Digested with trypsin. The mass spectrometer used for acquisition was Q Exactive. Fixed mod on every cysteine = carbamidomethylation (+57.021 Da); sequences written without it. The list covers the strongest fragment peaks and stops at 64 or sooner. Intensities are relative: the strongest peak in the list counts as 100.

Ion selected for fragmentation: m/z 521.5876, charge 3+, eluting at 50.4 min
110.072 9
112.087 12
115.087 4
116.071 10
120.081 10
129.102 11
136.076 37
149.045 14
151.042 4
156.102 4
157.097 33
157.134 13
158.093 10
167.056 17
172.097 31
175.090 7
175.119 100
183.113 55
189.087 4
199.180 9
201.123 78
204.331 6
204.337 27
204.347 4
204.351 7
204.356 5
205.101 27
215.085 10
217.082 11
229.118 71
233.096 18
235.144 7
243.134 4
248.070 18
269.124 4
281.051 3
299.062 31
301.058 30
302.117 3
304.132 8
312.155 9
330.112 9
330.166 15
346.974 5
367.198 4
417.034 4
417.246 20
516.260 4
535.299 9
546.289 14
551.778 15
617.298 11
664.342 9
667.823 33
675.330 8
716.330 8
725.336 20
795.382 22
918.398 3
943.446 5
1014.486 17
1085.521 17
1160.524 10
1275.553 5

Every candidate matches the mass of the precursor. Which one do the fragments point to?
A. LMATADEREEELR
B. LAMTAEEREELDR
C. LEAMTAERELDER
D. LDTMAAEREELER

Which one? D, LDTMAAEREELER.

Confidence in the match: 99%
Labelled peaks: y1 175.12, y3 417.25, y4 546.29, y5 675.33, y8^2 516.26, y9^2 551.78, y10^2 617.30, y11^2 667.82, y12^2 725.34, b2 229.12, b3 330.17, y1-NH3 158.09, y7-NH3 943.45, y8-NH3 1014.49, y9-NH3 1085.52, y12-H2O^2 716.33, b3-H2O 312.16, a2 201.12, int. DT-CO 189.09, int. TM-CO 205.10, int. TM-H2O 215.09, int. DT 217.08, int. TM 233.10, int. EL 243.13, int. TMA 304.13, R-NH3 immonium 112.09